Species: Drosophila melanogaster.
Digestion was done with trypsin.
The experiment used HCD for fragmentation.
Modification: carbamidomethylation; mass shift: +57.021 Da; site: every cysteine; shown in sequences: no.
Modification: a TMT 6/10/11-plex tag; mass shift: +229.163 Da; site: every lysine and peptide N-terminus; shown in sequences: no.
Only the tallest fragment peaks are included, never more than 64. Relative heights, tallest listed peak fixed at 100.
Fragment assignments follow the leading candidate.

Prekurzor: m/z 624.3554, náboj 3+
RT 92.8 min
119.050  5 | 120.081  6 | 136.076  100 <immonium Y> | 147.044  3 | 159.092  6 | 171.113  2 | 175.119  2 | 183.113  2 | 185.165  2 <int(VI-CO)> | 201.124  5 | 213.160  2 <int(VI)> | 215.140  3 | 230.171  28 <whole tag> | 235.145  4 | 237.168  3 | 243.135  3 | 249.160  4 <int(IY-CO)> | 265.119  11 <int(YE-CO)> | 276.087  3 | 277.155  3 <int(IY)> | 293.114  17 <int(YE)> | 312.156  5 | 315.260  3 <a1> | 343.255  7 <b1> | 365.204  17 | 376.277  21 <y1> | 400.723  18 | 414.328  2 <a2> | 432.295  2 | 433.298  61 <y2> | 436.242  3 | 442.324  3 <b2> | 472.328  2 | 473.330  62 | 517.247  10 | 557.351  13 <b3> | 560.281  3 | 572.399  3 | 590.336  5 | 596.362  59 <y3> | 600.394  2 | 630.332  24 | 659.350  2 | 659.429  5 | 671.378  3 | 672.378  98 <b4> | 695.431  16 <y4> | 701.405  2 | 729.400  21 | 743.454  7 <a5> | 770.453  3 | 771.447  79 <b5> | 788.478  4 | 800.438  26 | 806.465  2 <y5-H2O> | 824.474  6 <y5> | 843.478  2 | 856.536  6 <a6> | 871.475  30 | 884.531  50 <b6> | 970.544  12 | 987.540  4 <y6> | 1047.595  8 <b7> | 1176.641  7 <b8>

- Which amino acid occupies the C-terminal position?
  K = lysine.

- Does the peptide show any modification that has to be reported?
  No.

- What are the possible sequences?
  LVDDVIYEVYGK
Match confidence: confident